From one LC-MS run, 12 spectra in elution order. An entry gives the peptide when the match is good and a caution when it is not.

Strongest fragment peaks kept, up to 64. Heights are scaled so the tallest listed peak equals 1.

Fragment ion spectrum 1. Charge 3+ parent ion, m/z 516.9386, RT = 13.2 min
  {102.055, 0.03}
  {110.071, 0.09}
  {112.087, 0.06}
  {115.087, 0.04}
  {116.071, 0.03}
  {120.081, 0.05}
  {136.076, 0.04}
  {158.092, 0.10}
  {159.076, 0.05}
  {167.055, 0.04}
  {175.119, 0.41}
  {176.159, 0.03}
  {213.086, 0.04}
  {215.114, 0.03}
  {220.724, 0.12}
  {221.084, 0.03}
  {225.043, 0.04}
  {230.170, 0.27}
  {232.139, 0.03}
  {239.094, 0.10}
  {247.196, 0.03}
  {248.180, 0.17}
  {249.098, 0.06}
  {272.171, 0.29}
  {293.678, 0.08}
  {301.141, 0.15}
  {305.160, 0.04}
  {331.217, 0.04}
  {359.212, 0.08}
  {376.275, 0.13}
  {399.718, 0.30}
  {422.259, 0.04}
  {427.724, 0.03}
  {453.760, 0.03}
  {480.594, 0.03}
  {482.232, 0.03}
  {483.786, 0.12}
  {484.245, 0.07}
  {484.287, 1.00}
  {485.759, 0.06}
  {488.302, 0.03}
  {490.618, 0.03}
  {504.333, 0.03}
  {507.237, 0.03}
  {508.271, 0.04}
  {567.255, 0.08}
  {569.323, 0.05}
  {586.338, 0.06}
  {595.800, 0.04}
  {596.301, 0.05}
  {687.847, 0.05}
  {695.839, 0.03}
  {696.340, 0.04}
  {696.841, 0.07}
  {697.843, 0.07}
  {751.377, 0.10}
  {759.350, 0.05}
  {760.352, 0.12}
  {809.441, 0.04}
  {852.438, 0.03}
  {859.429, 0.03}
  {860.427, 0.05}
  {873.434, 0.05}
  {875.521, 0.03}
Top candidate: [TMT6plex]-EARPDAIM[Dioxidation]ATGR - probable
Modifications: a TMT 6/10/11-plex tag on the N-terminus and dioxidation on M8
Formula: C60[13C]4H110N19[15N]O22S
Calculated monoisotopic mass: 1547.7929 Da
Backbone bonds with an ion: 6 of 11
Measured neutral mass: 1547.794 Da
Annotation: 175.119 [y1+], 399.718 [b5++], 230.170 [cleaved tag], 751.377 [y7+], 158.092 [y1-NH3+], 567.255 [y5+], 293.678 [b3++], 359.212 [b1+], 112.087 [immonium R-NH3], 569.323 [b3-NH3+], 596.301 [y11++ isotope], 687.847 [b11++], 595.800 [y11++], 331.217 [a1+], 215.114 [y2-NH3+], 482.232 [y9++], 102.055 [immonium E], 852.438 [b6-NH3+], 232.139 [y2+]

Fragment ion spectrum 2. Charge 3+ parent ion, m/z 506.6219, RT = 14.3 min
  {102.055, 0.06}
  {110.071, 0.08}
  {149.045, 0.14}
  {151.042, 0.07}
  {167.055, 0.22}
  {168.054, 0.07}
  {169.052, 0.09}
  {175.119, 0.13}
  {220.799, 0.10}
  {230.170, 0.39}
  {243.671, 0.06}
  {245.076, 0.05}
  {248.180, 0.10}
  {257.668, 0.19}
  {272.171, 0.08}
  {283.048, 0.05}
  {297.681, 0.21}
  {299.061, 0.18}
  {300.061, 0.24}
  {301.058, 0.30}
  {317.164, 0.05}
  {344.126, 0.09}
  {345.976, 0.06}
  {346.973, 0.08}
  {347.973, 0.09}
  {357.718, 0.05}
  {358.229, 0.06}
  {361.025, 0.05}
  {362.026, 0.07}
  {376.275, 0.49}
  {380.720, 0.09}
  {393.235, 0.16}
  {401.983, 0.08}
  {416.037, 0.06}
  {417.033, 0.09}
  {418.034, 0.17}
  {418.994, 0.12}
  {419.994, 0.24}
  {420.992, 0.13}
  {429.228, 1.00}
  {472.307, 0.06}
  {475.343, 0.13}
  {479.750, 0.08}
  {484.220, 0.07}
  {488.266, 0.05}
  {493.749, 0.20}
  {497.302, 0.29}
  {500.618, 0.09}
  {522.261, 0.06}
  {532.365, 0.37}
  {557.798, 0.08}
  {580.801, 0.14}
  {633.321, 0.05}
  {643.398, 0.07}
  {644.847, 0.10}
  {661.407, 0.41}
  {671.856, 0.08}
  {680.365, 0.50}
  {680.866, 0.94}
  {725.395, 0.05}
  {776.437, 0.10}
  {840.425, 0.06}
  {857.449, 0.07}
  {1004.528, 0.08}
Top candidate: [TMT6plex]-QRPMDEGVK[TMT6plex] - secure
Modifications: a TMT 6/10/11-plex tag on the N-terminus and a TMT 6/10/11-plex tag on K9
Formula: C59[13C]8H114N16[15N]2O19S
Calculated monoisotopic mass: 1516.8437 Da
Backbone bonds with an ion: 7 of 8
Measured neutral mass: 1516.844 Da
Annotation: 429.228 [b5++], 376.275 [y1+], 661.407 [y4+], 230.170 [cleaved tag], 532.365 [y3+], 497.302 [b2-NH3+], 297.681 [b3-NH3++], 493.749 [b6++], 257.668 [b2++], 475.343 [y2+], 776.437 [y5+], 344.126 [int. PMD], 500.618 [p-H2O+++], 1004.528 [y7+], 857.449 [b5+], 643.398 [y4-H2O+], 522.261 [b7++], 840.425 [b5-NH3+], 358.229 [b1+], 102.055 [immonium E], 725.395 [b4-NH3+]

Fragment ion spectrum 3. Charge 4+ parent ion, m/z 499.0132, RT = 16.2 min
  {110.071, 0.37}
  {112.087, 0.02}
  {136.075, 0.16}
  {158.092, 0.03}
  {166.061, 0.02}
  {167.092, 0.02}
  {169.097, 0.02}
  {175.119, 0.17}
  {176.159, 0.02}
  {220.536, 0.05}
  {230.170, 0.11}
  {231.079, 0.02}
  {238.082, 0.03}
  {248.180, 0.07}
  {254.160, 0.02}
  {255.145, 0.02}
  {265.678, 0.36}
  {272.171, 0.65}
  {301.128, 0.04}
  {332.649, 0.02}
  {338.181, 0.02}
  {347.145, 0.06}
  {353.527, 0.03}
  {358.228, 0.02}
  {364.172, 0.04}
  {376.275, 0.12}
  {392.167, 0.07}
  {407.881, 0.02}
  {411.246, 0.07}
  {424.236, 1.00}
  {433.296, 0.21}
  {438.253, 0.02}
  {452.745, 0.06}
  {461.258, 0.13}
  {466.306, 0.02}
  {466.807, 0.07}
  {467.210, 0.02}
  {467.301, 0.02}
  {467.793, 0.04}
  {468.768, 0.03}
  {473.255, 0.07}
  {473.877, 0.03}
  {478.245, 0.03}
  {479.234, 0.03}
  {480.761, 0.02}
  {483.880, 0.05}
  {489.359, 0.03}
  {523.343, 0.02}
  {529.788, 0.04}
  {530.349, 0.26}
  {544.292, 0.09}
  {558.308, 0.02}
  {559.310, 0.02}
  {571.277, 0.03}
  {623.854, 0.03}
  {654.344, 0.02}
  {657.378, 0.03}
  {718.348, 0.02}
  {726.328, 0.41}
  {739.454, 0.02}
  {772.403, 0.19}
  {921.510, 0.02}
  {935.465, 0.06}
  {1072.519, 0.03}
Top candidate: [TMT6plex]-QDALDYHS[Dehydrated]QGHPGK[TMT6plex] - probable
Modifications: a TMT 6/10/11-plex tag on the N-terminus, dehydration on S8 and a TMT 6/10/11-plex tag on K14
Formula: C82[13C]8H135N23[15N]2O26
Calculated monoisotopic mass: 1992.0219 Da
Backbone bonds with an ion: 11 of 13
Measured neutral mass: 1992.024 Da
Annotation: 110.071 [immonium H], 265.678 [y3++], 530.349 [y3+], 433.296 [y2+], 772.403 [b5+], 136.075 [immonium Y], 461.258 [y7++], 376.275 [y1+], 230.170 [cleaved tag], 544.292 [b3+], 392.167 [int. HS[Dehydrated]QG], 473.255 [b2+], 935.465 [b6+], 452.745 [y7-NH3++], 529.788 [y8++], 657.378 [b4+], 571.277 [b8++], 353.527 [y8+++], 1072.519 [b7+], 407.881 [y9+++], 921.510 [y7+], 358.228 [b1+]

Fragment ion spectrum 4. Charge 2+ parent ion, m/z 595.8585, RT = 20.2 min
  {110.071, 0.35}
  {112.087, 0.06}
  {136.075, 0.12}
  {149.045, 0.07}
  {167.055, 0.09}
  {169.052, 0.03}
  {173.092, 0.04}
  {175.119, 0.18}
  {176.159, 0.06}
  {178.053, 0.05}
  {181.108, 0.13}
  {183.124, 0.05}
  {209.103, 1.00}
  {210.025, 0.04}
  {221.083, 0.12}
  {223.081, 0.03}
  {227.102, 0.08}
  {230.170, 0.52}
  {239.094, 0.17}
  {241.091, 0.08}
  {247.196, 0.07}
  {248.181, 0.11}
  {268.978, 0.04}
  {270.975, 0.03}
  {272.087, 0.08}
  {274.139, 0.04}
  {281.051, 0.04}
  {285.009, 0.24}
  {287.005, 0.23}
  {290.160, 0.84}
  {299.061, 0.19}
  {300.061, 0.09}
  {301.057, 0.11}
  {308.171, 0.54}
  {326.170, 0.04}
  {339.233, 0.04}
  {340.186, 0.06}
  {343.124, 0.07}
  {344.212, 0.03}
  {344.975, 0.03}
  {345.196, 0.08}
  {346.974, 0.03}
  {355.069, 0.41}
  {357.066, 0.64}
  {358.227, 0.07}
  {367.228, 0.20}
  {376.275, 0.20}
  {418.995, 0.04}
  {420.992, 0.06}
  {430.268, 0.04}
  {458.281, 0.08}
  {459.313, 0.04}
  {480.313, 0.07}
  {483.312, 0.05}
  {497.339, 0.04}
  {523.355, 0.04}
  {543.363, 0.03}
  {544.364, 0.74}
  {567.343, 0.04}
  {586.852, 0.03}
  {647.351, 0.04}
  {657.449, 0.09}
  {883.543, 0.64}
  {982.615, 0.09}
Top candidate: HAVPEIPAK[TMT6plex] - probable
Modifications: a TMT 6/10/11-plex tag on K9
Formula: C52[13C]4H92N13[15N]O14
Calculated monoisotopic mass: 1189.7022 Da
Backbone bonds with an ion: 5 of 8
Measured neutral mass: 1189.702 Da
Annotation: 209.103 [b2+], 290.160 [b3-H2O+], 544.364 [y3+], 883.543 [y6+], 308.171 [b3+], 230.170 [cleaved tag], 110.071 [immonium H], 376.275 [y1+], 181.108 [a2+], 657.449 [y4+], 982.615 [y7+], 227.102 [int. PE], 340.186 [int. PEI], 647.351 [b6+], 326.170 [int. VPE], 586.852 [p-H2O++]

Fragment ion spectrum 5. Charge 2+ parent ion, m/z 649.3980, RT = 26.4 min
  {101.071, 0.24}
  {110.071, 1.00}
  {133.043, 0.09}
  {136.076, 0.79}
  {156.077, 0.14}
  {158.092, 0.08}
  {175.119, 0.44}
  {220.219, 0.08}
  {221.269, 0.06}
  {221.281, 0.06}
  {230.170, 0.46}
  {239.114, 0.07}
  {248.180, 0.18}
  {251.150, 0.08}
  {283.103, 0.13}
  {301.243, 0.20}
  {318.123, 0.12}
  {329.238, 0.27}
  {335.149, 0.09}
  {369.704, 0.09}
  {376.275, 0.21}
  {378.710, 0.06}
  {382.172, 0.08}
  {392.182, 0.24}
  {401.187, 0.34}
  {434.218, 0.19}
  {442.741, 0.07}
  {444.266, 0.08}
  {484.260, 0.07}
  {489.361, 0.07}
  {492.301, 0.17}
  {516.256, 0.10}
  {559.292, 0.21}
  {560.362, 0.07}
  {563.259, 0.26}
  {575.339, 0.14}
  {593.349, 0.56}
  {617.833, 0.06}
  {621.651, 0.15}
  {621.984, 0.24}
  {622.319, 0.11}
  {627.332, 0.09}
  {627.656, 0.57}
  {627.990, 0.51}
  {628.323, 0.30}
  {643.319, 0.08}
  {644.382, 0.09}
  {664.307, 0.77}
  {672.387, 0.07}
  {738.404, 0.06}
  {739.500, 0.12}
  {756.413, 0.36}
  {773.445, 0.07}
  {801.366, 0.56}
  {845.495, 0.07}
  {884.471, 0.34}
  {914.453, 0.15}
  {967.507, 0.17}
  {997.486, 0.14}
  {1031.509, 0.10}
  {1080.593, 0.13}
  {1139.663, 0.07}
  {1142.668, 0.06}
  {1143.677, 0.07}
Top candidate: [TMT6plex]-VDDHLIK[TMT6plex] - uncertain
Measured neutral mass: 1296.781 Da
Annotation: 110.071 [immonium H], 230.170 [cleaved tag], 329.238 [b1+], 559.292 [b3+], 376.275 [y1+], 301.243 [a1+], 739.500 [y4+], 444.266 [b2+], 489.361 [y2+]

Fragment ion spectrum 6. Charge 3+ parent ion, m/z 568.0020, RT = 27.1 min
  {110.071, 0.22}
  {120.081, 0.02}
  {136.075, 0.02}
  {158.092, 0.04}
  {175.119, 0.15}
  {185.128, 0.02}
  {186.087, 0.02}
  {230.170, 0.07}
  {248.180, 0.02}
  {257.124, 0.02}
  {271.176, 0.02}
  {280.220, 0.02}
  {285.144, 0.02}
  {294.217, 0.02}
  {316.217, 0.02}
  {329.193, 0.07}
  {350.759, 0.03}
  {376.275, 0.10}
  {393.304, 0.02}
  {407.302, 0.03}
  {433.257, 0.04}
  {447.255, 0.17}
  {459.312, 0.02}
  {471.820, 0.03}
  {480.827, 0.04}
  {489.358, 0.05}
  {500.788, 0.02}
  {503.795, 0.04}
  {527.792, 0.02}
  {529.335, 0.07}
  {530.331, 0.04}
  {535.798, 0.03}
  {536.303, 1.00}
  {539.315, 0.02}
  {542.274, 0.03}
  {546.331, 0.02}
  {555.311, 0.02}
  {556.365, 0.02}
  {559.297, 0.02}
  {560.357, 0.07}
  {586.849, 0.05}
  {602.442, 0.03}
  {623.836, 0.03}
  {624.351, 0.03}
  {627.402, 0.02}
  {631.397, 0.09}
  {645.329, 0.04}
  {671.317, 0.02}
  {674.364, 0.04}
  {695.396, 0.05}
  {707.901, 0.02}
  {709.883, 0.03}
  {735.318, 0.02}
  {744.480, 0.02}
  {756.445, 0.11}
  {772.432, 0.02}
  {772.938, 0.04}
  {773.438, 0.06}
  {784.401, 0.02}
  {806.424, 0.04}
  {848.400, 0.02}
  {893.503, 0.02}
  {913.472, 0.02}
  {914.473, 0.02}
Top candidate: [TMT6plex]-K[TMT6plex]LLEN[Deamidated]DNQLR - probable
Modifications: a TMT 6/10/11-plex tag on the N-terminus, a TMT 6/10/11-plex tag on K1 and deamidation on N5
Formula: C68[13C]8H130N18[15N]2O23
Calculated monoisotopic mass: 1700.9827 Da
Backbone bonds with an ion: 8 of 9
Measured neutral mass: 1700.984 Da
Annotation: 175.119 [y1+], 529.335 [b5++], 230.170 [cleaved tag], 586.849 [b6++], 645.329 [y5+], 158.092 [y1-NH3+], 471.820 [b4++], 350.759 [b2++], 407.302 [b3++], 707.901 [b8++], 271.176 [y2-NH3+], 294.217 [b1++]

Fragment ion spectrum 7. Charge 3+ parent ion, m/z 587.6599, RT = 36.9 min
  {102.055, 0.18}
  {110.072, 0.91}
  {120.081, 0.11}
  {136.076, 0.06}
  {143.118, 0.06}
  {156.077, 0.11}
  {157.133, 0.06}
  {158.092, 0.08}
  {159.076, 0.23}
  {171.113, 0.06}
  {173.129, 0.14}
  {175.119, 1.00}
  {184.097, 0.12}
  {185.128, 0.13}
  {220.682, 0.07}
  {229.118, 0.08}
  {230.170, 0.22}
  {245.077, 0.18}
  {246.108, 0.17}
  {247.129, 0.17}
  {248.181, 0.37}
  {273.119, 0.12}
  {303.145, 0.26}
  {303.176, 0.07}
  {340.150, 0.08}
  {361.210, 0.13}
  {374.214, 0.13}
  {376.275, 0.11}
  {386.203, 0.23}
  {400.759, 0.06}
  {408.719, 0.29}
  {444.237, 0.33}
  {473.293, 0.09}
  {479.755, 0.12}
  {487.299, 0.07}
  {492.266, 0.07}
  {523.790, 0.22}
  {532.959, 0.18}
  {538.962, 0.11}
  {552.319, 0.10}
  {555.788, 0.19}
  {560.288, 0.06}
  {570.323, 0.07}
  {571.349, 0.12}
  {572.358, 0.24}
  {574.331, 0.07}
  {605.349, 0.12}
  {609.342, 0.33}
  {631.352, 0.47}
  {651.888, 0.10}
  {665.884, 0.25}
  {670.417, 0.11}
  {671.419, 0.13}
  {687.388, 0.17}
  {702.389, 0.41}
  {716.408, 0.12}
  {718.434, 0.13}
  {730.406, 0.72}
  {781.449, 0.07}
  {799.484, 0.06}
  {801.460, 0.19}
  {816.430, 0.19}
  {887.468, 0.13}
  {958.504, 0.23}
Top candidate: [TMT6plex]-GSVVDEAAVAGSLAAGR isolated at M+2 - secure
Modifications: a TMT 6/10/11-plex tag on the N-terminus
Formula: C71[13C]4H128N21[15N]O26
Calculated monoisotopic mass: 1757.9475 Da
Backbone bonds with an ion: 13 of 16
Measured neutral mass: 1759.958 Da (M+2 peak)
Annotation: 175.119 [y1+], 631.352 [y7+], 702.389 [y8+], 572.358 [b4+], 958.504 [b8+], 230.170 [cleaved tag], 816.430 [b6+], 801.460 [y9+], 102.055 [immonium E], 687.388 [b5+], 374.214 [y4+], 887.468 [b7+], 473.293 [b3+], 158.092 [y1-NH3+], 574.331 [y6+], 487.299 [y5+], 303.176 [y3+]

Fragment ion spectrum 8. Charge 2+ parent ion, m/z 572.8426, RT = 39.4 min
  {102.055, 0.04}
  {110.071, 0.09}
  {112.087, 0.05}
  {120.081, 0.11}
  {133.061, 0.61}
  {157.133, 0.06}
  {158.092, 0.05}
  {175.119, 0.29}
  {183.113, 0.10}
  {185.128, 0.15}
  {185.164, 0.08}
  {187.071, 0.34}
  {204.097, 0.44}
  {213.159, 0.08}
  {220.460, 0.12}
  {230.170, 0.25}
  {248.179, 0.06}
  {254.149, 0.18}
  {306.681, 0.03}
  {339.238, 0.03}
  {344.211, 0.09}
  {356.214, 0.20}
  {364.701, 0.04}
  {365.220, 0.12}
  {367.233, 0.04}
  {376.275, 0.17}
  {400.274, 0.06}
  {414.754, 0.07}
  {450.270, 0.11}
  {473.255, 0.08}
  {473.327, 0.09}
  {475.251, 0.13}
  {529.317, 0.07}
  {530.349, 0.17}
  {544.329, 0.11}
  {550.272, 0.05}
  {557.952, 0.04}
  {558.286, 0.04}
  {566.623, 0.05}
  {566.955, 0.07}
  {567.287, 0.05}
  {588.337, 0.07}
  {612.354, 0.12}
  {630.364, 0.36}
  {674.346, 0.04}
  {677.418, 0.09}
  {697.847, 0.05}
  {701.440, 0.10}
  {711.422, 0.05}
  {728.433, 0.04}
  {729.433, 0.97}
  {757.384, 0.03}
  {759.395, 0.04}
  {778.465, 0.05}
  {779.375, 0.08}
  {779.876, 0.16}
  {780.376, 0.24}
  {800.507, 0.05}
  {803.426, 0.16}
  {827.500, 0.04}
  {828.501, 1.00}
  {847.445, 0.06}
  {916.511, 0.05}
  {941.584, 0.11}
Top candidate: [TMT6plex]-GIETVVIAN - secure
Modifications: a TMT 6/10/11-plex tag on the N-terminus
Formula: C48[13C]4H90N11[15N]O16
Calculated monoisotopic mass: 1143.6702 Da
Backbone bonds with an ion: 7 of 8
Measured neutral mass: 1143.671 Da
Annotation: 828.501 [b6+], 729.433 [b5+], 133.061 [y1+], 204.097 [y2+], 630.364 [b4+], 187.071 [y2-NH3+], 230.170 [cleaved tag], 185.128 [int. IA], 612.354 [b4-H2O+], 941.584 [b7+], 701.440 [a5+], 213.159 [int. VI], 185.164 [int. VI-CO], 529.317 [b3+], 157.133 [int. IA-CO], 400.274 [b2+], 711.422 [b5-H2O+], 800.507 [a6+], 102.055 [immonium E]

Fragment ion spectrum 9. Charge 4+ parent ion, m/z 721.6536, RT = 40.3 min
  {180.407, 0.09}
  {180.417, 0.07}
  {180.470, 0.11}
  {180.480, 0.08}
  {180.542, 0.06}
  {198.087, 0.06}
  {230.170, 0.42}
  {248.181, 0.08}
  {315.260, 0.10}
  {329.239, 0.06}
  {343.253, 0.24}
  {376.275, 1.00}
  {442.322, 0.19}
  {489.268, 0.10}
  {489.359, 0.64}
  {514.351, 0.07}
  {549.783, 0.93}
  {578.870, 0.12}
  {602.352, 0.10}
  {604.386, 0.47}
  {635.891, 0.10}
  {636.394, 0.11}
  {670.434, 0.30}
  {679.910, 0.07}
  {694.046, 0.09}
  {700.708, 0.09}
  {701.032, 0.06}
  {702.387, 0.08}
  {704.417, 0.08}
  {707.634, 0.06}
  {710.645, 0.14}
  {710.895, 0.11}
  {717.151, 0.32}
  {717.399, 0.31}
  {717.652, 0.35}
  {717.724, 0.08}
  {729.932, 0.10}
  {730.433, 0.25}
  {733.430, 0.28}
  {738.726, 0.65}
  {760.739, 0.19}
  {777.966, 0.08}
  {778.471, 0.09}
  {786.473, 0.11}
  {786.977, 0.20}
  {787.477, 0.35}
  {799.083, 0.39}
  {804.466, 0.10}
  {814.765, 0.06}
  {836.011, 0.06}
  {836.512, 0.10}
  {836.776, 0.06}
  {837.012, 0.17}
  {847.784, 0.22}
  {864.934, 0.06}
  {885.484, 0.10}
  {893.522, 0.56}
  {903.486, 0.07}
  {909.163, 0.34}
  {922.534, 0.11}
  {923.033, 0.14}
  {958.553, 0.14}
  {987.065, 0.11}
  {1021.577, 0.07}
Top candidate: no reliable match
Measured neutral mass: 2882.585 Da

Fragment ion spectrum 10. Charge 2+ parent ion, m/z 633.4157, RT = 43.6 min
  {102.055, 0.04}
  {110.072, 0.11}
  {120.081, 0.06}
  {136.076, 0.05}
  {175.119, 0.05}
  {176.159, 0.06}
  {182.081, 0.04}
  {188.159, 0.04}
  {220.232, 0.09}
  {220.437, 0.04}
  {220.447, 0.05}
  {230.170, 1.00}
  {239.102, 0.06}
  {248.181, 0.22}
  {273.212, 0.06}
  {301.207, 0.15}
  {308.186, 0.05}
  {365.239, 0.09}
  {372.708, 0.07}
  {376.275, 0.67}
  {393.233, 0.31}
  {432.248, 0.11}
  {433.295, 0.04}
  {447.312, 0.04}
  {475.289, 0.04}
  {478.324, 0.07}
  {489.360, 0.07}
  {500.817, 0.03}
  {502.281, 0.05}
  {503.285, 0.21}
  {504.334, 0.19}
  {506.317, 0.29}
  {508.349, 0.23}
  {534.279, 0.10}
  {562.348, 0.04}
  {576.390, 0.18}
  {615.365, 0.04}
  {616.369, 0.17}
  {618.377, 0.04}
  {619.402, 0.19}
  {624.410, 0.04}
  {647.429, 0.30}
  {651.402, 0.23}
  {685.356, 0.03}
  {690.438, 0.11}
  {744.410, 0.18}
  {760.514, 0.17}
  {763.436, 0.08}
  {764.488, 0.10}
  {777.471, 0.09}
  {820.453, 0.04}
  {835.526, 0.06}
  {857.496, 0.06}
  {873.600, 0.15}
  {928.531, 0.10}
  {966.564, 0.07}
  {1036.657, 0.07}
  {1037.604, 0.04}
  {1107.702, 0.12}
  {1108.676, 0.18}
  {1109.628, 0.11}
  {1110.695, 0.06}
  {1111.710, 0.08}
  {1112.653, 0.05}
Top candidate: [TMT6plex]-YLIASIK[TMT6plex] - secure
Modifications: a TMT 6/10/11-plex tag on the N-terminus and a TMT 6/10/11-plex tag on K7
Formula: C55[13C]8H106N10[15N]2O14
Calculated monoisotopic mass: 1264.8161 Da
Backbone bonds with an ion: 6 of 6
Measured neutral mass: 1264.817 Da
Annotation: 230.170 [cleaved tag], 376.275 [y1+], 393.233 [b1+], 647.429 [y4+], 506.317 [b2+], 619.402 [b3+], 576.390 [y3+], 760.514 [y5+], 873.600 [y6+], 690.438 [b4+], 365.239 [a1+], 777.471 [b5+], 489.360 [y2+], 478.324 [a2+], 136.076 [immonium Y], 624.410 [p-H2O++]

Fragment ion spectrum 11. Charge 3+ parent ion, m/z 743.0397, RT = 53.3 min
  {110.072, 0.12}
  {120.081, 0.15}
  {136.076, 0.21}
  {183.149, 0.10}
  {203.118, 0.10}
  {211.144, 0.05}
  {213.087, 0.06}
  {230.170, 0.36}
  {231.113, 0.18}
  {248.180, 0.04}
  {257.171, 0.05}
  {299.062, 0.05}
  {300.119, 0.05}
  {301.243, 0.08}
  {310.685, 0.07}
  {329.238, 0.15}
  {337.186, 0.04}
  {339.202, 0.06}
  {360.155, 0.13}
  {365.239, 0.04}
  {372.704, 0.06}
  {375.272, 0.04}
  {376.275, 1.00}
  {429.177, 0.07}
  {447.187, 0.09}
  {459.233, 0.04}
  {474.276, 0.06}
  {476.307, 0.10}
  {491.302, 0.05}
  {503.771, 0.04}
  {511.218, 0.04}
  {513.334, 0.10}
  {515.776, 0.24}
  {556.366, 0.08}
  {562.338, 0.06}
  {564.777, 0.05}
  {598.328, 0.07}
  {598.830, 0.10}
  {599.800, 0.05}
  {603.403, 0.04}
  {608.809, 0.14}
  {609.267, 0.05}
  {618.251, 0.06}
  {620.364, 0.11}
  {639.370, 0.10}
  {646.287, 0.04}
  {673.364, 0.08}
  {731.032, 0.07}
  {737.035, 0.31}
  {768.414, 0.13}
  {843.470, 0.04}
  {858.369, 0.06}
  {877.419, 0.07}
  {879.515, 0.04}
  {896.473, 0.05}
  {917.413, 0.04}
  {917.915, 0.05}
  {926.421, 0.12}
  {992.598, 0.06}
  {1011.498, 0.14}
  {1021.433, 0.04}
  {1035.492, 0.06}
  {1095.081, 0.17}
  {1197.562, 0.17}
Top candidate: [TMT6plex]-VFYEQDADLGFLADK[TMT6plex] and a calcium ion in place of two protons (+37.947 Da), position not fixed by the fragments - probable
Measured neutral mass: 2226.097 Da
Annotation: 376.275 [y1+], 230.170 [cleaved tag], 737.035 [p-H2O+++], 136.076 [immonium Y], 329.238 [b1+], 120.081 [immonium F], 608.809 [y9++], 1011.498 [b6+], 768.414 [b4+], 476.307 [b2+], 639.370 [b3+], 301.243 [a1+], 562.338 [y3+], 474.276 [y2-NH3+], 992.598 [y7+], 599.800 [y9-H2O++], 491.302 [y2+], 564.777 [y8-NH3++], 896.473 [b5+], 879.515 [y6+]

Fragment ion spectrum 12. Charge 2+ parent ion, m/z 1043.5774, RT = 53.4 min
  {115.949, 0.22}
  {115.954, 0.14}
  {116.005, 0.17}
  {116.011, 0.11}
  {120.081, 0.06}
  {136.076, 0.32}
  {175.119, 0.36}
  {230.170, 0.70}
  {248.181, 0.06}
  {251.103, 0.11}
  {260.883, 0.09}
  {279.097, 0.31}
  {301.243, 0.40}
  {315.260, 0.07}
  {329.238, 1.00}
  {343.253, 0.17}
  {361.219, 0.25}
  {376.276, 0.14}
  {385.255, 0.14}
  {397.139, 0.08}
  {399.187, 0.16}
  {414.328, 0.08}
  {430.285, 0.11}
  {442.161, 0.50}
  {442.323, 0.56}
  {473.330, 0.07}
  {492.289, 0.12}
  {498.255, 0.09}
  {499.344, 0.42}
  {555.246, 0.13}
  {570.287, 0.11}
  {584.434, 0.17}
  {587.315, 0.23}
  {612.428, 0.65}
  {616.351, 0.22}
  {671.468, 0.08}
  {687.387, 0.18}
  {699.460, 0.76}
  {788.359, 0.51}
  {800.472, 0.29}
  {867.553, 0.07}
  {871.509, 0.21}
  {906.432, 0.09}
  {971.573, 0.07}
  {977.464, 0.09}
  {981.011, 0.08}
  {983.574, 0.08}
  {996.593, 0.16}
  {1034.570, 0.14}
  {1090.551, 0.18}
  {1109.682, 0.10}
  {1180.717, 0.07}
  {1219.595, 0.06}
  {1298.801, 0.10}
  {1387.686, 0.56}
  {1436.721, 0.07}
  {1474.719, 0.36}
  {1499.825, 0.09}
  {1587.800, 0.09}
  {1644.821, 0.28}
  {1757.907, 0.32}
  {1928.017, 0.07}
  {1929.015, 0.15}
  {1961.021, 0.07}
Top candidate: [TMT6plex]-VLGLSPAELATW[Dioxidation]PESVR - probable
Modifications: a TMT 6/10/11-plex tag on the N-terminus and dioxidation on W12
Formula: C91[13C]4H153N22[15N]O29
Calculated monoisotopic mass: 2085.1309 Da
Backbone bonds with an ion: 12 of 16
Measured neutral mass: 2085.140 Da
Annotation: 329.238 [b1+], 699.460 [b5+], 230.170 [cleaved tag], 612.428 [b4+], 1387.686 [y12+], 442.323 [b2+], 788.359 [y6-NH3+], 499.344 [b3+], 301.243 [a1+], 1474.719 [y13+], 175.119 [y1+], 1757.907 [y16+], 1644.821 [y15+], 361.219 [y3+], 587.315 [y5+], 1090.551 [y9+], 584.434 [a4+], 996.593 [b8+], 1034.570 [p-H2O++], 570.287 [y5-NH3+], 1109.682 [b9+], 1499.825 [b12+], 977.464 [y8+], 1587.800 [y14+], 906.432 [y7+], 671.468 [a5+], 414.328 [a2+], 1180.717 [b10+], 867.553 [b7+], 1219.595 [y10+]

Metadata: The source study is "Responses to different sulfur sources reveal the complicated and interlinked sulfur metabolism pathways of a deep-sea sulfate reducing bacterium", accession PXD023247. Sample organism: Oceanidesulfovibrio marinus. Conditions of this sample: run type: fraction series; strain: CS1; material: cells. Protease used: trypsin. How were the spectra acquired? On Q Exactive Plus, using HCD.